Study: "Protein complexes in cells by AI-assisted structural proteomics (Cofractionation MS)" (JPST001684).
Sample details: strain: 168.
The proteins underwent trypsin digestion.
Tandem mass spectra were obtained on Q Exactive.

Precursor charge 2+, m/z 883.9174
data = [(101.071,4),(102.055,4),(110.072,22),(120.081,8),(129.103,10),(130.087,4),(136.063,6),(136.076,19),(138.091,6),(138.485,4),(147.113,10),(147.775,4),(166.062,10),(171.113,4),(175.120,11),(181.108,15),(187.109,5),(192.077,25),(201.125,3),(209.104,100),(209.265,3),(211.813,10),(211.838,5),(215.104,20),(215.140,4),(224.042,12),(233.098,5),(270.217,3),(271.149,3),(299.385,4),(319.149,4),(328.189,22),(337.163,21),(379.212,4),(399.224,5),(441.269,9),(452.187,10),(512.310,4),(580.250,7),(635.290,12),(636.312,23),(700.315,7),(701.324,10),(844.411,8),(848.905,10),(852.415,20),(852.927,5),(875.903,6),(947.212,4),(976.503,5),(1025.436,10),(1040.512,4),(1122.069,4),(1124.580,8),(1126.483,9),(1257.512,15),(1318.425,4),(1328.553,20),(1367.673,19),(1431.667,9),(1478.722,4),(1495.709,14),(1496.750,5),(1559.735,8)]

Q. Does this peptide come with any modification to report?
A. Yes, this peptide has oxidation on M11.

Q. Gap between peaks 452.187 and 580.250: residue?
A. A difference of 128.063 is observed; it matches glutamine (Q), residue mass 128.059.

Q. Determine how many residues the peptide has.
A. Residue count: 15.

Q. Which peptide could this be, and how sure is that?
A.
  AHQDQFQLVSM[Oxidation]SFGR	99%

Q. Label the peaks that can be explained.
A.
* 209.10 = b2
* 636.31 = y6-CH4SO
* 110.07 = imm(H)
* 337.16 = b3
* 181.11 = a2
* 175.12 = y1
* 452.19 = b4
* 120.08 = imm(F)
* 700.32 = y6
* 580.25 = b5
* 101.07 = imm(Q)
* 379.21 = y3
* 319.15 = b3-H2O
* 1040.51 = y9

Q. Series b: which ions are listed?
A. b2, b3, b4 and b5.